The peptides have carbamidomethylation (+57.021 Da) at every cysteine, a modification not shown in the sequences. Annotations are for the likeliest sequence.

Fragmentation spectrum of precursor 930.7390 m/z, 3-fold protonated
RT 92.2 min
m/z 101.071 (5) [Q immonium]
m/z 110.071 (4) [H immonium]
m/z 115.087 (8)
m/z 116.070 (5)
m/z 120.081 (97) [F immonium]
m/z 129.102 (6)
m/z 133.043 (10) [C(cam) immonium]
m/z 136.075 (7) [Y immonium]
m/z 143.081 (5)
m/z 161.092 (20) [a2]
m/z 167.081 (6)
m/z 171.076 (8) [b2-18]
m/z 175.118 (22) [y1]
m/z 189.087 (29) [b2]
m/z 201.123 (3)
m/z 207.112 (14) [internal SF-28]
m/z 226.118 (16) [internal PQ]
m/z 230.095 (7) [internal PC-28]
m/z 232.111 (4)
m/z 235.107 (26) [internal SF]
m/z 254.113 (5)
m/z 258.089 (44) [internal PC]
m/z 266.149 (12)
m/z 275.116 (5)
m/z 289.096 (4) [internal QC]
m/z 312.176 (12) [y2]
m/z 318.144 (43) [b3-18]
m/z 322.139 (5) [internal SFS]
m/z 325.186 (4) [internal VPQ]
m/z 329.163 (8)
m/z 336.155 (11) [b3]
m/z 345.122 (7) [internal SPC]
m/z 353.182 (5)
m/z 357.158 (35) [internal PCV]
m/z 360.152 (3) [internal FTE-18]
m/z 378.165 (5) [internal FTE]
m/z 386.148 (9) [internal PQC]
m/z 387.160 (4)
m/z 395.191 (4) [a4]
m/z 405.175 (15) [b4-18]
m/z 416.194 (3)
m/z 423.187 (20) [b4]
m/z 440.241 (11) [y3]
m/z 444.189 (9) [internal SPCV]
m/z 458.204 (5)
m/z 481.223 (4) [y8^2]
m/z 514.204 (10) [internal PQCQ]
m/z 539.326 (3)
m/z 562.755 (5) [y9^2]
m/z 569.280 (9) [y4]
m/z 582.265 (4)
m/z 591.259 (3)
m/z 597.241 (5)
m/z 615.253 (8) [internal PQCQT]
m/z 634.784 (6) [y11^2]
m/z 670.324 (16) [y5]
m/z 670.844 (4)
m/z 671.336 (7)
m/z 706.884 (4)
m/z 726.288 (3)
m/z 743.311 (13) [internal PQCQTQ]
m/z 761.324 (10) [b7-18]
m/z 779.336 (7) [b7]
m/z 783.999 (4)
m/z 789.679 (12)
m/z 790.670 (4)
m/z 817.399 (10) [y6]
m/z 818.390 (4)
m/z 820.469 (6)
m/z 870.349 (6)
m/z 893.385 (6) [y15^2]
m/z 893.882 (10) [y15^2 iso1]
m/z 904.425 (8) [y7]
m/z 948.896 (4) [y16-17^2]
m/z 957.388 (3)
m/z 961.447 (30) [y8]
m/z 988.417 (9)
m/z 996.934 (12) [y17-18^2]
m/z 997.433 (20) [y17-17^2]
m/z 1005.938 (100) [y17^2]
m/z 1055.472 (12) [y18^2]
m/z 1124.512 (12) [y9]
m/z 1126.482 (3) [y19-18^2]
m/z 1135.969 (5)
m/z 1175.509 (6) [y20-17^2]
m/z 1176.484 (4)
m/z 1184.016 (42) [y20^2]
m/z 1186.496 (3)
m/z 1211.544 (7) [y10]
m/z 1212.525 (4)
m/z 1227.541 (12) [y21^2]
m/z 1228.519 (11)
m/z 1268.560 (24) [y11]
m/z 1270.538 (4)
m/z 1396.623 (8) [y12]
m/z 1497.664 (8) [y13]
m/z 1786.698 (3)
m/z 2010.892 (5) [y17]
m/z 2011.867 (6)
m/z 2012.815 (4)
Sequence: TSFSPCVPQCQTQGSYGSFTEQHR isolated at M+1 (0.90)
Mods: only the fixed ones; Molecular formula: C117H173N35O41S2; Calculated mass: 2788.1970 Da; Share of listed intensity explained: 82%; Bonds covered: 19 of 23; Protein: Keratinocyte proline-rich protein (KPRP, Q5T749); Residues: 225-248; Organism: Homo sapiens; Stretches of unproven order: T1-S2, P5-C6, P8-Q9, C10-Q11

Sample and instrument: The biological source of the sample is Homo sapiens. Proteolysis was carried out with trypsin. Peptides were fragmented with HCD.